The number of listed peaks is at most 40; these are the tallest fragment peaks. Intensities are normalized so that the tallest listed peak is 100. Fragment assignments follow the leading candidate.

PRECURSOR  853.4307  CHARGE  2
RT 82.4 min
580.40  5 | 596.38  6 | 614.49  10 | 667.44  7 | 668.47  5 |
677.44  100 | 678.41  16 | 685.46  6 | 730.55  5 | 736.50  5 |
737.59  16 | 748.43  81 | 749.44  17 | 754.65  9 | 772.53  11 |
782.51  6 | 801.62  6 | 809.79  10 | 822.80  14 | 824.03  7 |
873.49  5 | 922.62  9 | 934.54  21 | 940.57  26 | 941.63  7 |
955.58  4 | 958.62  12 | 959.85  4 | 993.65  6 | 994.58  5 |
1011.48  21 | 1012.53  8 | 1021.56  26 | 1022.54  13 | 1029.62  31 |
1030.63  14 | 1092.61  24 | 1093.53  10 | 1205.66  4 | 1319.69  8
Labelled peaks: y6 (580.40) | y7 (677.44) | y8 (748.43) | y10 (934.54) | y11 (1021.56) | y12 (1092.61) | y13 (1205.66) | y15 (1319.69) | b7 (614.49) | b8 (685.46) | b9 (772.53) | b11 (958.62) | b12 (1029.62) | y8-H2O (730.55) | b7-H2O (596.38) | b8-H2O (667.44) | b11-H2O (940.57) | y7 isotope (678.41) | y8 isotope (749.44) | b11-H2O isotope (941.63) | y11 isotope (1022.54) | b12 isotope (1030.63) | y12 isotope (1093.53)
Sequence: DSALGGLASSVAPAGGGYR
Assignment confidence: 90%
Not ruled out: -
Mods: none
Molecular formula: C72H116N22O26
Theoretical neutral mass: 1704.8431 Da
Precursor error: +2.2 ppm
Share of listed intensity explained: 77%
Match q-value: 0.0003
Precursor neutral mass: 1704.847 Da
Residues whose order the peaks leave open: D1-L4, S10-V11, A14-R19

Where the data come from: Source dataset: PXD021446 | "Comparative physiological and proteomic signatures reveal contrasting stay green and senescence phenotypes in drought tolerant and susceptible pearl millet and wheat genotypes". Organisms in this study: Triticum aestivum and [Pennisetum] glaucum subsp. monodii. Comparative physiological and proteomic study of drought stress responses in drought-tolerant and susceptible genotypes of pearl millet (843-22B, ICTP8203) and wheat (White Fife, TRI 5630). Roots, leaves and seeds were collected from well-watered control and drought-stressed plants with four biological replicates per condition to define stay-green and senescence proteome signatures. Recorded for this sample: extract: total protein, SDS-PAGE pre-fractionated, in-gel tryptic digest. Peptides were generated by digestion with trypsin. Acquisition details: instrument LTQ Orbitrap Elite, fragmentation CID. Fragment tolerance: 0.5 m/z.